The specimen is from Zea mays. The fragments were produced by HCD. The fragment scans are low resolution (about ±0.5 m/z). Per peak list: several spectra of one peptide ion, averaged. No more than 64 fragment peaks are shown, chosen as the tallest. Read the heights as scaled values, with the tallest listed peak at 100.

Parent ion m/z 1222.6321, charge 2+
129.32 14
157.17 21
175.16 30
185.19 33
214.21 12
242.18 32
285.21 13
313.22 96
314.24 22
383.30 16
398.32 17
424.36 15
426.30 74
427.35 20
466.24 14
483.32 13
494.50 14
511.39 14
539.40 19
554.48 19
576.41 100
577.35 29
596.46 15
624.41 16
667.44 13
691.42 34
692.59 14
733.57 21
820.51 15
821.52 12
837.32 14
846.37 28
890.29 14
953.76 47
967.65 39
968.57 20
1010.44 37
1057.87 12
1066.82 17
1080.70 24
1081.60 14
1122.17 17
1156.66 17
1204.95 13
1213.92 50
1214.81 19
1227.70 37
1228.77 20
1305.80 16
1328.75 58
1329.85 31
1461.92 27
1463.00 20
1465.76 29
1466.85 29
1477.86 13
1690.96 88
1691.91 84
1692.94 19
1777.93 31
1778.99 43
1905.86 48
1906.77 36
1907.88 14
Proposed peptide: ALQLIGASPQHTFIFEDSASGVR
Probability: 99%
Modifications: none | Calculated mass: 2443.2496 Da | Share of listed intensity explained: 74% | Stretches of unproven order: A1-L2, P9-Q10, S18-V22
Fragment assignments:
ion	m/z
a_2 or y_1-H2O	157.17
y_1	175.16
b_2	185.19
a_3	285.21
b_3	313.22
a_4	398.32
b_4	426.30
b_4 iso1	427.35
a_5	511.39
b_5	539.40
y_6	576.41
y_6 iso1	577.35
b_6	596.46
b_7	667.44
y_7	691.42
y_7 iso1	692.59
y_13 2+	733.57
y_8	820.51
y_18 2+	953.76
y_9	967.65
y_9 iso1	968.57
y_19 2+	1010.44
b_20 2+ or y_20-H2O 2+	1057.87
y_20 2+	1066.82
y_10	1080.70
y_10 iso1	1081.60
prec-H2O 2+	1213.92
y_11	1227.70
y_11 iso1	1228.77
y_12	1328.75
y_12 iso1	1329.85
y_13	1465.76
y_13 iso1	1466.85
b_14	1477.86
y_15	1690.96
y_15 iso1	1691.91
y_16	1777.93
y_18	1905.86
y_18 iso1	1906.77